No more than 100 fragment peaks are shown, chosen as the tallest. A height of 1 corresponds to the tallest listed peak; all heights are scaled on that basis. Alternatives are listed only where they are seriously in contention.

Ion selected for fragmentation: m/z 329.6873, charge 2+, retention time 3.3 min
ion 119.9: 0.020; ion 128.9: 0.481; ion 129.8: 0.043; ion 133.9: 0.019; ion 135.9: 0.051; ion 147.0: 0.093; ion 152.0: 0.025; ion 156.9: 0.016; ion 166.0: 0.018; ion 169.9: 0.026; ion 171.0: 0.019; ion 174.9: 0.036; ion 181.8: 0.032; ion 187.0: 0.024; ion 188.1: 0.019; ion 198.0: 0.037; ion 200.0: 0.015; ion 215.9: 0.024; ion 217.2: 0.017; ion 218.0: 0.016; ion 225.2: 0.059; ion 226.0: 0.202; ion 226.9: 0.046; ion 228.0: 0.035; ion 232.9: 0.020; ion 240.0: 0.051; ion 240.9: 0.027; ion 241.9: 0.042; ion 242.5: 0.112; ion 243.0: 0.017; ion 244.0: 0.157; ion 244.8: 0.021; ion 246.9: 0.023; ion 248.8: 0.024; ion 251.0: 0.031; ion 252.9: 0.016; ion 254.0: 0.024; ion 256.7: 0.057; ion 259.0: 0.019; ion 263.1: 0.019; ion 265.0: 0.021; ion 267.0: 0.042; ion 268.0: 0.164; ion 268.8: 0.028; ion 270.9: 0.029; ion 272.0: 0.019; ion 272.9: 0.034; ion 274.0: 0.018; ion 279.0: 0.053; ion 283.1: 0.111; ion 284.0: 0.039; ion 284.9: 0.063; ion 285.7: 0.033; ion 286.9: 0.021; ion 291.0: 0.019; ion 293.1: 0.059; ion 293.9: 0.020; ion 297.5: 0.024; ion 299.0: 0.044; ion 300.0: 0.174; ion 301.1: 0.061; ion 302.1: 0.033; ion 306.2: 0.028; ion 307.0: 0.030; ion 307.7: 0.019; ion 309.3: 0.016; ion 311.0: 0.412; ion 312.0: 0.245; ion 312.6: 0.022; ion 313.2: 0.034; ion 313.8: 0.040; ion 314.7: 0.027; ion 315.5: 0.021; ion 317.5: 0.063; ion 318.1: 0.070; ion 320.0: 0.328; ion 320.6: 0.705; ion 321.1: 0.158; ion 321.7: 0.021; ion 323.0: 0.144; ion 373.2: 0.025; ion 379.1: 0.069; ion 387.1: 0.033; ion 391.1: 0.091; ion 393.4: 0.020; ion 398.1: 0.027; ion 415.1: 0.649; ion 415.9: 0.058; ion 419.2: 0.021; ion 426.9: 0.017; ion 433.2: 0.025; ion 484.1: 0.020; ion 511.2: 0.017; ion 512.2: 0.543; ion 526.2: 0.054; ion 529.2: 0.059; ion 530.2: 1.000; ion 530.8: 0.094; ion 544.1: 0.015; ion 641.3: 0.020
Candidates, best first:
1. PGSGGRK - speculative
2. KPSGGGR - speculative
Peak annotations for the first candidate: 128.9 y1-H2O, 147.0 y1, 320.6 p-H2O++, 512.2 b6

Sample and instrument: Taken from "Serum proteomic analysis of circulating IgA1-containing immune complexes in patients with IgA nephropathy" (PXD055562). Material from Homo sapiens was analysed. Enzyme used for proteolysis: trypsin. MS instrument: LTQ Orbitrap Velos. Fragments were measured at unit resolution, so match them within 0.5 m/z.